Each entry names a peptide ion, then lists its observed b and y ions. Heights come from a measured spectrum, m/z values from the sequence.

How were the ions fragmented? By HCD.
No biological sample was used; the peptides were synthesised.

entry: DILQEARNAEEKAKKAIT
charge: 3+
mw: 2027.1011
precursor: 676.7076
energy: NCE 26
mz: [229.118,843.960,900.502,120.066,233.150,444.779,599.304,779.931,898.487,955.029,342.202,380.258,631.414,670.341,715.410,862.968]
ab: [10000,10000,10000,5000,5000,5000,5000,5000,5000,5000,2500,2500,2500,2500,2500,2500]
label: ["b2","y15++","y16++","y1","y2","y8++","b5","y14++","b16++","b17++","b3","y7++","y6","b6","y13++","b15++"]

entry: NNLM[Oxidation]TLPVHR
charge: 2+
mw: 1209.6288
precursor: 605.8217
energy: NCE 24
mz: [508.299,869.466,229.093,491.779,722.431,342.177,982.550,621.383,312.178,489.213,175.119,548.800,703.344,1036.524,590.260,435.237,411.246,899.466]
ab: [10000,5825,4614,4504,4285,3296,1978,1758,1648,1648,1538,1538,1318,879,769,439,330,220]
label: ["y4","y7","b2","y8++","y6","b3","y8","y5","y2","b4","y1","y9++","b6","b9","b5","y7++","y3","b8"]

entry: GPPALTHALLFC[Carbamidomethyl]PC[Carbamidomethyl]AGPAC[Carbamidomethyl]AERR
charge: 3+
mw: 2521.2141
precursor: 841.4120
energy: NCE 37
mz: [1184.577,993.466,155.081,175.119,1043.990,924.937,323.171,252.134,889.418,832.876,1100.532,331.220,1136.051,1244.562,266.154,436.255,622.785,776.334,859.420]
ab: [10000,6802,6299,6001,5601,5400,3601,3501,3401,2800,2700,2300,2300,2100,1899,1600,1500,1400,1100]
label: ["y21++","y17++","b2","y1","y18++","y16++","b4","b3","y15++","y14++","y19++","y2","y20++","y11","y4++","b5","y11++","y13++","y7"]

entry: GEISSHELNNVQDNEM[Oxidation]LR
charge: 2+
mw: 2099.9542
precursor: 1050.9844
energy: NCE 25
mz: [740.321,678.324,1180.559,793.351,901.410,611.278,1248.564,1361.648,814.378,853.405,1423.645,1134.521,1490.690,175.119,921.409,967.448,1308.618,857.894,1926.850,712.326,1022.474]
ab: [10000,6841,6313,5791,5791,5264,5264,5264,4736,4736,4736,4211,4211,3684,3684,3684,3684,3157,2632,2106,2106]
label: ["b7","y5","b11","y6","y15++","b6","y10","y11","y13++","b8","b13","y9","y12","y1","y7","b9","b12","y14++","b17","b13++","y17++"]

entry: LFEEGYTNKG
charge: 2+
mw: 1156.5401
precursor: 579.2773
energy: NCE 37
mz: [419.225,261.160,897.395,639.310,768.352,318.177,204.134,1044.463,582.288]
ab: [10000,9600,8701,7998,6802,6699,6401,3701,2900]
label: ["y4","b2","y8","y6","y7","y3","y2","y9","y5"]